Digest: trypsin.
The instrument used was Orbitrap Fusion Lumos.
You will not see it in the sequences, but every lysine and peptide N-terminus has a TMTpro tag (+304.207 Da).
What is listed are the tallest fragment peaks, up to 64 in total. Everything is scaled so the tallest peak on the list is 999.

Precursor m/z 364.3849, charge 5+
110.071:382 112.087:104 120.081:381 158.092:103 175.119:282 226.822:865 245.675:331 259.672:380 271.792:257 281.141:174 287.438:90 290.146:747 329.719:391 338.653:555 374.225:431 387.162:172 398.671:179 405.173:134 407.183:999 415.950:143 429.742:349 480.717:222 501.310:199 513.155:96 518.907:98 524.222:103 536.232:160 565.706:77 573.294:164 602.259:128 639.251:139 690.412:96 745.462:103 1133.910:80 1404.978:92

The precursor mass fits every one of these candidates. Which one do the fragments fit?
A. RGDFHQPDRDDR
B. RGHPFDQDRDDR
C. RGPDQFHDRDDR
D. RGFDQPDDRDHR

Selected: C, RGPDQFHDRDDR.

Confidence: 0.98
Peak annotations:
- y6^2, 407.18
- y2, 290.15
- y5^2, 338.65
- immonium H, 110.07
- immonium F, 120.08
- b2^2, 259.67
- b5^2, 429.74
- y1, 175.12
- y6^3, 271.79
- y7^2, 480.72
- b2-NH3, 501.31
- y6-NH3^2, 398.67
- y4^2, 281.14
- y3-H2O, 387.16
- y8-NH3^2, 536.23
- y3, 405.17
- y9^2, 602.26
- immonium R-NH3, 112.09
- int(HDRD), 524.22
- y1-NH3, 158.09